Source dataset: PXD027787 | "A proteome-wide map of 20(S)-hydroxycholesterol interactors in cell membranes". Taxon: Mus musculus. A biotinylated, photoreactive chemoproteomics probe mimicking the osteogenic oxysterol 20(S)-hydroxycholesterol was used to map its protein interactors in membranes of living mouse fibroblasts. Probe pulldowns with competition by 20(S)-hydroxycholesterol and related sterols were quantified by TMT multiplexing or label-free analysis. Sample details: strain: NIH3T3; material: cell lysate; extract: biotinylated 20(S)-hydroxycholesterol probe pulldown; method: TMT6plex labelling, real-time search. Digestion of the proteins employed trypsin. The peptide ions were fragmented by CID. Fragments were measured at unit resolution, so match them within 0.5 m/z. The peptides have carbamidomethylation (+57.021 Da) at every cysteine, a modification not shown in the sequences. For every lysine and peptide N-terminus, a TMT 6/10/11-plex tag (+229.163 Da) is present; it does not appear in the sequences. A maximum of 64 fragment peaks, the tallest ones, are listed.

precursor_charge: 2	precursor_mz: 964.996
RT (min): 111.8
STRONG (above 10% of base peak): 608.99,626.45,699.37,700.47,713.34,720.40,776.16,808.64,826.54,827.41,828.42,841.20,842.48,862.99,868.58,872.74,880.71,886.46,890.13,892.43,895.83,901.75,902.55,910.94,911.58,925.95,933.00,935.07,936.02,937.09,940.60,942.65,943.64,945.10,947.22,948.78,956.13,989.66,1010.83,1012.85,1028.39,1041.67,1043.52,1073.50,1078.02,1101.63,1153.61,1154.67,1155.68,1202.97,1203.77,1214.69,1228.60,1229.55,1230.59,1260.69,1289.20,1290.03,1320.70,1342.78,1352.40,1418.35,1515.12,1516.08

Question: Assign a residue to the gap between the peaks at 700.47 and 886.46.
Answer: They sit 185.99 apart, and that matches tryptophan (W) (residue mass 186.08).

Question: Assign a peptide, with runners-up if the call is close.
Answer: QTQLWTNEYCK
Posterior probability: 98%

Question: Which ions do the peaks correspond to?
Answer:
mz,ion
699.37,y3
700.47,b4
828.42,y4
868.58,b5-H2O
886.46,b5
942.65,y5
956.13,prec-H2O²⁺
1043.52,y6
1101.63,b7
1229.55,y7
1342.78,y8